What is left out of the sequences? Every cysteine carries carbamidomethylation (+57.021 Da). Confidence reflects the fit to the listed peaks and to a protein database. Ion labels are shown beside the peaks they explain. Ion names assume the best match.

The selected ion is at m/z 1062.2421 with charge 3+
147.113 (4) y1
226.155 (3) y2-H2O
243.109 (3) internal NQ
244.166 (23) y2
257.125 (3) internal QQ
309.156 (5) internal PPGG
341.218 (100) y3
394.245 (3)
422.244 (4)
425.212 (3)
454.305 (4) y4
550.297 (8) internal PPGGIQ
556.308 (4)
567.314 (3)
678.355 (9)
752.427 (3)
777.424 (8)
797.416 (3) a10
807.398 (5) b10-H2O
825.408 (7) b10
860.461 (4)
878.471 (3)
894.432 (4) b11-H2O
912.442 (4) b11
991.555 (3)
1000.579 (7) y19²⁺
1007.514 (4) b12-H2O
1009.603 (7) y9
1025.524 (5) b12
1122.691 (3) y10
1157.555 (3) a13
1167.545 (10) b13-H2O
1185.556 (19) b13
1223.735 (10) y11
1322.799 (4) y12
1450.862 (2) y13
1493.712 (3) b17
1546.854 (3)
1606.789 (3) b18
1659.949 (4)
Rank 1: LGEGSGGPGLSLCPPGGIQQVTINQSLLIPPK (prob. 0.90)
PTMs: only the fixed ones
Monoisotopic mass: 3183.6962 Da
Protein: Keratin, type II cytoskeletal 78 (KRT78, A6QNX5)
Position in protein: 60-91
Protein's organism: Bos taurus

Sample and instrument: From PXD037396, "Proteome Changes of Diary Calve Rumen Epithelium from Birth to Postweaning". The sample was sourced from Bos taurus. Rumen epithelium ground in liquid nitrogen, lysed in urea buffer, reduced, alkylated, acetone precipitated, trypsin digested and C18 desalted. Label-free nanoLC-MS/MS on a C18 column with a Q Exactive HF, data-dependent top-40 HCD. Conditions of this sample: strain: Holstein; material: rumen epithelium. Protease: trypsin. Precursors were fragmented using HCD; instrument: Q Exactive HF.